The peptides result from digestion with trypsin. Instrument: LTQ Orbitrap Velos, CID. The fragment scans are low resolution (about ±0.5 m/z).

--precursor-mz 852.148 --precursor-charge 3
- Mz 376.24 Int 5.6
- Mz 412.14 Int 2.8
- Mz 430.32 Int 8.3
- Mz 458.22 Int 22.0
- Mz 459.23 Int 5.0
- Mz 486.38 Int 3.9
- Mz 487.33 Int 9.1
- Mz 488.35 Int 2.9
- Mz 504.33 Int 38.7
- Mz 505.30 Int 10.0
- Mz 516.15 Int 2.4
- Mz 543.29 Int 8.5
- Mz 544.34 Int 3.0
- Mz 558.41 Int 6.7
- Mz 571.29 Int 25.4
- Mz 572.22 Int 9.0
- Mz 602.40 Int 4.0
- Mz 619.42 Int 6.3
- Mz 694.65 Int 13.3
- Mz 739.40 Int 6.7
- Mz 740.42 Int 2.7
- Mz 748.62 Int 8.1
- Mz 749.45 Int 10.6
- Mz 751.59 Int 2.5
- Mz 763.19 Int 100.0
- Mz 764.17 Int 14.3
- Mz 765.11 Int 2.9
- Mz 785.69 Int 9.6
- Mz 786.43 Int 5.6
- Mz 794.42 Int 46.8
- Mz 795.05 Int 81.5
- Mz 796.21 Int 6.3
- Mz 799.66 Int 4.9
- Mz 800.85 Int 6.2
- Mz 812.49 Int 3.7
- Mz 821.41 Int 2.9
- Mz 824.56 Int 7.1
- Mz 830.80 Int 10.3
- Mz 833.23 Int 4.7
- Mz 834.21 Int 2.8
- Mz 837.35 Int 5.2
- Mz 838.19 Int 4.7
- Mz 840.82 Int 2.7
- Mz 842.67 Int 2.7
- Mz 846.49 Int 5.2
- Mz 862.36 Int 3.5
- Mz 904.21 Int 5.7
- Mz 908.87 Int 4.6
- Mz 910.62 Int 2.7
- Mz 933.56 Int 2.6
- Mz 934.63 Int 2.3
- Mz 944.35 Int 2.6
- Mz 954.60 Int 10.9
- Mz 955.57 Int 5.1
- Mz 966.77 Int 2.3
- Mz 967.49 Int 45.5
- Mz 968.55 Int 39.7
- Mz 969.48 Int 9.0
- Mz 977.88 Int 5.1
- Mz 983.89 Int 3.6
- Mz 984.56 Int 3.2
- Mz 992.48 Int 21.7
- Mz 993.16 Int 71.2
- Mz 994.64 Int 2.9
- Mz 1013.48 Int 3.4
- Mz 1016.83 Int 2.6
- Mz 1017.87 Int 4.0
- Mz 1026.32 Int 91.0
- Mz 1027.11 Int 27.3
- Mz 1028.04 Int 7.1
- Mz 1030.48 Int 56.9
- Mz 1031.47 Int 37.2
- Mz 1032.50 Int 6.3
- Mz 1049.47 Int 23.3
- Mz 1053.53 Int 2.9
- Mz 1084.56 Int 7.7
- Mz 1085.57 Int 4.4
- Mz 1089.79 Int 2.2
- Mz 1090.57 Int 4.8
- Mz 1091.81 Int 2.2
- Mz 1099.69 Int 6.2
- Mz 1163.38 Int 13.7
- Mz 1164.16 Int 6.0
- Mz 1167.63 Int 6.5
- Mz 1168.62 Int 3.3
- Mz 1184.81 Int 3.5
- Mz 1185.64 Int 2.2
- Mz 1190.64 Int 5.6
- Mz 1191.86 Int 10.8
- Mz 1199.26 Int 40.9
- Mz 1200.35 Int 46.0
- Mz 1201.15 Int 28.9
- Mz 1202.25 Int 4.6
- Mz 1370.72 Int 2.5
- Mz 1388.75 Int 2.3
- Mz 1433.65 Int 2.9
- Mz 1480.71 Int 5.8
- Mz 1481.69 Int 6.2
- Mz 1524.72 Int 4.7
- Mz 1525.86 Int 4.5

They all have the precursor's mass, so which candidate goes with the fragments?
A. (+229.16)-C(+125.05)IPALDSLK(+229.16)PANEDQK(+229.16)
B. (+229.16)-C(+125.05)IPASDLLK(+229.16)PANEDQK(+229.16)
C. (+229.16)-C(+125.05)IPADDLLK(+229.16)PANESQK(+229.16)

Option: A; peptide: (+229.16)-C(+125.05)IPALDSLK(+229.16)PANEDQK(+229.16).

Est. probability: 99%
Ions assigned:
mz,ion
376.24,y1
504.33,y2
619.42,y3
862.36,y5
933.56,y6
1030.48,y7
694.65,y8^2
794.42,y10^2
992.48,y14^2
1049.47,y15^2
458.22,b1
571.29,b2
739.40,b4
967.49,b6
1167.63,b8
763.19,b9^2
1026.32,b14^2
487.33,y2-NH3
1013.48,y7-NH3
430.32,a1
543.29,a2
459.23,b1 M+1
488.35,y2-NH3 M+1
505.30,y2 M+1
572.22,b2 M+1
740.42,b4 M+1
1031.47,y7 M+1
1168.62,b8 M+1